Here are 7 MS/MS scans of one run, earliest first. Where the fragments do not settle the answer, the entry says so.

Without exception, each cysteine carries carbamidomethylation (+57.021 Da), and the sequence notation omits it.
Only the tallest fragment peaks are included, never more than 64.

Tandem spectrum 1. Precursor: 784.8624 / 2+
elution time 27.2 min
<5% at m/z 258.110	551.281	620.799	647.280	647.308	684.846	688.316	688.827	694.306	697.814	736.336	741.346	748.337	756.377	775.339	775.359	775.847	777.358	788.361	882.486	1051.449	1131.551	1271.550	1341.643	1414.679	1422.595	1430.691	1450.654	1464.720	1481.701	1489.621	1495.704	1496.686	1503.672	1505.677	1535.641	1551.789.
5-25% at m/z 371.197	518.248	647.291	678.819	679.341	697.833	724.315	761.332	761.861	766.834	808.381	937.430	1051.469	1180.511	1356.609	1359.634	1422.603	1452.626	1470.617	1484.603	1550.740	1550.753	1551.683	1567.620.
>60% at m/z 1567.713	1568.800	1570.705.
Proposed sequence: SSTLENEEQEQFK
Confidence: 99%
Explained intensity: 20%
Bonds covered: 10 of 12
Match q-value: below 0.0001
Species: Chryseobacterium nematophagum
Annotated peaks: b3-H2O (258.110); b4-H2O (371.197); b5 (518.248); y4 (551.281); y10^2 (647.308); y5 (679.341); y11-H2O^2 (688.827); y11^2 (697.833); y12^2 (741.346); b7 (761.332); parent-H2O^2 (775.847); y6 (808.381); y7 (937.430); y8 (1051.469); y9 (1180.511); b12 (1422.603); y12 (1481.701)

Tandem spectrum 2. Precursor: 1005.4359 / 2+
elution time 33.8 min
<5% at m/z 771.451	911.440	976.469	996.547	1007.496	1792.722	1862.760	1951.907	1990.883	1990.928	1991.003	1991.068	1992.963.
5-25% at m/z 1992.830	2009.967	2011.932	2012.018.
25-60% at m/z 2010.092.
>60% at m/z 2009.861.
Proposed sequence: CFYDDSTEEERVNFAK
Confidence: 60%
Annotated peaks: b14 (1792.722); parent (2009.861)

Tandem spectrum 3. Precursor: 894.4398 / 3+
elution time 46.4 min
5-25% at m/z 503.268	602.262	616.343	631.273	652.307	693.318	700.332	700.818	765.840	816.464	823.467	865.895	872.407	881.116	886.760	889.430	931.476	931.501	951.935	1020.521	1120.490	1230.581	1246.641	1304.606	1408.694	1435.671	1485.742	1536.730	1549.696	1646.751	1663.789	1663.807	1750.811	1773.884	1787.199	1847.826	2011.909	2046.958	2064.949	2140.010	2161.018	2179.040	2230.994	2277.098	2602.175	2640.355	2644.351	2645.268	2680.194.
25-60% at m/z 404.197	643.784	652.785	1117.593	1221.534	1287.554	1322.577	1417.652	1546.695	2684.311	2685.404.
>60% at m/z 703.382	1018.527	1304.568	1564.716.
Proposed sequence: NAPHICPDTNTTLEVSDLSIVCPK
Confidence: 99%
Explained intensity: 61%
Bonds covered: 13 of 23
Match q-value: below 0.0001
Annotated peaks: y3 (404.197); y4 (503.268); b11-H2O^2 (602.262); y5 (616.343); b12-H2O^2 (652.785); b6 (693.318); y6 (703.382); y7 (816.464); y8 (931.501); y9 (1018.527); y10 (1117.593); b10 (1120.490); b11 (1221.534); y11 (1246.641); b12-H2O (1304.568); b12 (1322.577); b13-H2O (1417.652); b13 (1435.671); b14-H2O (1546.695); b14 (1564.716); b15-NH3 (1646.751); b15 (1663.789); b16 (1750.811); b17-H2O (1847.826); b20-H2O (2161.018); b20 (2179.040)

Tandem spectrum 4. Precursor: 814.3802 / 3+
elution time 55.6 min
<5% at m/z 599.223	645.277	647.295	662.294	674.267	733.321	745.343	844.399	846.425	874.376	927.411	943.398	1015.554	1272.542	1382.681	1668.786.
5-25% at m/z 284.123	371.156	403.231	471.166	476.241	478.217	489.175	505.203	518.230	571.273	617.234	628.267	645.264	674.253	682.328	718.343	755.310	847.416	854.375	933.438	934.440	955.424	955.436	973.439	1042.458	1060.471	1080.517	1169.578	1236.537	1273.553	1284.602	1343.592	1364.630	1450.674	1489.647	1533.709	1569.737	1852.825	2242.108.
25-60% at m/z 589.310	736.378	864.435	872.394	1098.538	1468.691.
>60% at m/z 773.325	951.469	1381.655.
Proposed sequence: AGGMGDQGVVTSPDAFSQFWNAAK
Confidence: 99%
Explained intensity: 84%
Bonds covered: 15 of 23
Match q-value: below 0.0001
Species: Chryseobacterium nematophagum
Annotated peaks: int. PDA (284.123); int. SPDA (371.156); y4 (403.231); b6-H2O (471.166); y8^2 (476.241); b6 (489.175); y5 (589.310); b7-H2O (599.223); b7 (617.234); b8 (674.253); y12-H2O^2 (682.328); y6 (736.378); b9-H2O (755.310); b9 (773.325); a10 (844.399); y7-NH3 (847.416); b10-H2O (854.375); y7 (864.435); b10 (872.394); y8-NH3 (934.440); y8 (951.469); b11-H2O (955.436); b11 (973.439); b12-H2O (1042.458); b12 (1060.471); y9-H2O (1080.517); y9 (1098.538); y10 (1169.578); b14 (1272.542); b14 iso1 (1273.553); y11 (1284.602); b15 (1343.592); y12-NH3 (1364.630); y12 (1381.655); y13-H2O (1450.674); y13 (1468.691); y14 (1569.737); y15 (1668.786); b19 (1852.825)

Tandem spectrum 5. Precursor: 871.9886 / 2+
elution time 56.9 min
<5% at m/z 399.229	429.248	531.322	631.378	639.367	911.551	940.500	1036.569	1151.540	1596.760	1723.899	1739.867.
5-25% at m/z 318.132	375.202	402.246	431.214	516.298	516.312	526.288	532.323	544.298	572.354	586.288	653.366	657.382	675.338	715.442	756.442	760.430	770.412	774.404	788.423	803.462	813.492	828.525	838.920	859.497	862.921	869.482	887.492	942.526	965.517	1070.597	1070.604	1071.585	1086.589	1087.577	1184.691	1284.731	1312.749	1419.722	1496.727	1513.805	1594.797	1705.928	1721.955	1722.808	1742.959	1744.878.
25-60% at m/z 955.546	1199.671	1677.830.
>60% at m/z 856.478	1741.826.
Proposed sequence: TSEIILMVPGEDIVVK
Confidence: 90%
Explained intensity: 45%
Bonds covered: 6 of 15
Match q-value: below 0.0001
Species: Chryseobacterium nematophagum
Annotated peaks: b3 (318.132); b4 (431.214); b5-H2O (526.288); b5 (544.298); b6-H2O (639.367); b6 (657.382); a7 (760.430); b7-H2O (770.412); b7 (788.423); y8 (856.478); a8 (859.497); b8-H2O (869.482); b8 (887.492); y9 (955.546); y10 (1086.589); y11 (1199.671); y12 (1312.749); parent (1742.959)
Likely interfering peptide: TQNLTIQEQLNIGIR, charge 2, m/z 870.99; its peaks: y5 (572.354); y7 (813.492); y9 (1070.597); y11 (1284.731)

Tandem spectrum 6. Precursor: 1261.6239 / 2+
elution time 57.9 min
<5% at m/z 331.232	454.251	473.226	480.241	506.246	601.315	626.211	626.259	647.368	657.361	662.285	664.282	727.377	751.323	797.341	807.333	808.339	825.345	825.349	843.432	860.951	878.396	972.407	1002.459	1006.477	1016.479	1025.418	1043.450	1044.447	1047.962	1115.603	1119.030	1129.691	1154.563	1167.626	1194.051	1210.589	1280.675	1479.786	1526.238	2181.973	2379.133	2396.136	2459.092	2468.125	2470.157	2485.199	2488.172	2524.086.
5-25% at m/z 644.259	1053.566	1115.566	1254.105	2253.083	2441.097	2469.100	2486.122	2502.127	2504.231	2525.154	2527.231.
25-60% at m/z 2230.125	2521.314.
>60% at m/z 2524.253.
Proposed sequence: EYPNSAYFAQANLPLADYYLAK
Confidence: 90%
Explained intensity: 18%
Bonds covered: 9 of 21
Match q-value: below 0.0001
Species: Chryseobacterium nematophagum
Annotated peaks: y3 (331.232); y5 (657.361); b6 (662.285); b7-H2O (807.333); b7 (825.345); y7 (843.432); b8 (972.407); b9 (1043.450); b9 iso1 (1044.447); y9 (1053.566); y20^2 (1115.566); y13 (1479.786); y20 (2230.125)

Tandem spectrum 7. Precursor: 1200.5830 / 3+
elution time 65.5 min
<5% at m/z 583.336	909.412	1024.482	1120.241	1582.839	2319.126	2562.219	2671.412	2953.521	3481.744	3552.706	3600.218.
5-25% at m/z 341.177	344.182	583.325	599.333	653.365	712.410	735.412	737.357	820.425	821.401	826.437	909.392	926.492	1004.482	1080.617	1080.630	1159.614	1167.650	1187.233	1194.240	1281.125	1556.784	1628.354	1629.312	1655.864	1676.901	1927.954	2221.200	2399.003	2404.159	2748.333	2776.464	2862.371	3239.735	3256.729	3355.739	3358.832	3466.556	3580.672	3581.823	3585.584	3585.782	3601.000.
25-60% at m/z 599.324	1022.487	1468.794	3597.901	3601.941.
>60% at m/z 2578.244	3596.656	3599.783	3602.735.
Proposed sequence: SEYILMDGIPYMLEM(ox)NTNPGFSPASILPQQAR
Confidence: 50%
Next best: SEYILMDGIPYM(ox)LEMNTNPGFSPASILPQQAR 40%
Same sequence; the site is what is uncertain.
Species: Chryseobacterium nematophagum
Annotated peaks (best match): y5 (599.324); y6 (712.410); b6 (737.357); b8 (909.412); b9-H2O (1004.482); b9 (1022.487); y10 (1080.617); y11 (1167.650); y23-NH3^2 (1281.125); y14 (1468.794); y15 (1582.839); y18-NH3 (1927.954); y23 (2578.244); y25 (2748.333)

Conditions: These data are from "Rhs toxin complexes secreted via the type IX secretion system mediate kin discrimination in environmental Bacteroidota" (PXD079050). Species of origin: Chryseobacterium nematophagum. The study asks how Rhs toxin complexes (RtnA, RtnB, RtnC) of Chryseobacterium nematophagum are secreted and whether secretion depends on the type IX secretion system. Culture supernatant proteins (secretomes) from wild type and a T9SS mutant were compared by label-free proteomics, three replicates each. Recorded for this sample: material: culture supernatant (secreted proteins); time: overnight culture; extract: TCA precipitation. Proteolysis: trypsin. Run on timsTOF HT.